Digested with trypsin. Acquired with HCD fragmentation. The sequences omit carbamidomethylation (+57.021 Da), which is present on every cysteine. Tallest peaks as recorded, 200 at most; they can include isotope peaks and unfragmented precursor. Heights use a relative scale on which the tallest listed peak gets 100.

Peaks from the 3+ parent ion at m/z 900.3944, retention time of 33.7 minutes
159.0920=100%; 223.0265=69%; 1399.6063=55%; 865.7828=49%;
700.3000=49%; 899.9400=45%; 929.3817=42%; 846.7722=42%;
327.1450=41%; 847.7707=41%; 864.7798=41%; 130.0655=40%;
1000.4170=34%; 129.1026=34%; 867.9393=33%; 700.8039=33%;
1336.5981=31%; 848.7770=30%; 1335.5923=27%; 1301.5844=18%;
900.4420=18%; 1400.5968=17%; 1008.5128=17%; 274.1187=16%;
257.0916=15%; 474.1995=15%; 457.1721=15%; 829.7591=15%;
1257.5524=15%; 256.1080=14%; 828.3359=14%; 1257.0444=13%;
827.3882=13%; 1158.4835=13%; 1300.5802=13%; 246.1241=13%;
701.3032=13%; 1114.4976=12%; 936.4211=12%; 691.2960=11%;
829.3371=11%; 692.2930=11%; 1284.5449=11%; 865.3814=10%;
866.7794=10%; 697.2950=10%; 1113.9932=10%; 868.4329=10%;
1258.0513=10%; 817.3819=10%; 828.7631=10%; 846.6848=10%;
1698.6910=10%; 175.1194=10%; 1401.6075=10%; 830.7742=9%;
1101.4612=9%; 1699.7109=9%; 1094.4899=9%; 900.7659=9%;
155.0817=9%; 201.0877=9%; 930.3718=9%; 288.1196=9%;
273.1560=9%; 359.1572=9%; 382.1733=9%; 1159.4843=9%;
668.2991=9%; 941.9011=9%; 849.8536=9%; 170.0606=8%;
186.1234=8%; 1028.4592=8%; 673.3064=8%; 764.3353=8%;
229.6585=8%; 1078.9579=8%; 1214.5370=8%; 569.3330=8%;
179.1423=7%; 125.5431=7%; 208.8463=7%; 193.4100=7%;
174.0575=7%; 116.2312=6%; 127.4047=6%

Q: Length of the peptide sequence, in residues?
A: The peptide is 27 residues long.

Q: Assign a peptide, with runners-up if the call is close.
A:
* WSAEASGKPSPSDPGSGTATMM[Oxidation]NSSSR [0.95]

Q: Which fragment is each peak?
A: 175.1194 [y1] | 697.2950 [y6] | 828.3359 [y7] | 929.3817 [y8] | 1000.4170 [y9] | 1101.4612 [y10] | 1158.4835 [y11] | 1399.6063 [y14] | 700.3000 [y14(2+)] | 1698.6910 [y17] | 849.8536 [y17(2+)] | 941.9011 [y19(2+)] | 1257.0444 [y26(2+)] | 274.1187 [b2] | 474.1995 [b4] | 817.3819 [b8] | 1300.5802 [b13] | 936.4211 [b20(2+)] | 764.3353 [y7-64] | 865.3814 [y8-64] | 1094.4899 [y11-64] | 1284.5449 [y13-18] | 1335.5923 [y14-64] | 668.2991 [y14-64(2+)] | 691.2960 [y14-18(2+)] | 256.1080 [b2-18] | 327.1450 [b3-18] | 246.1241 [a2] | 155.0817 [int(PG)] | 186.1234 [int(GK)] | 201.0877 [int(AE)] | 273.1560 [int(SGK)] | 288.1196 [int(SAE)] | 359.1572 [int(SAEA)] | 159.0920 [imm W] | 700.8039 [y14(2+) M+1] | 701.3032 [y14(2+) M+2] | 829.3371 [y7 M+1] | 1159.4843 [y11 M+1] | 1257.5524 [y26(2+) M+1] | 1258.0513 [y26(2+) M+2] | 1301.5844 [b13 M+1] | 1336.5981 [y14-64 M+1]

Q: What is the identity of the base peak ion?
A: The signal at m/z 159.0920 is annotated imm W: the immonium ion of tryptophan.

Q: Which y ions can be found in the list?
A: y1, y6, y7, y8, y9, y10, y11, y14, y17, y19 and y26.

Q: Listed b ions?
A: b2, b4, b8, b13 and b20.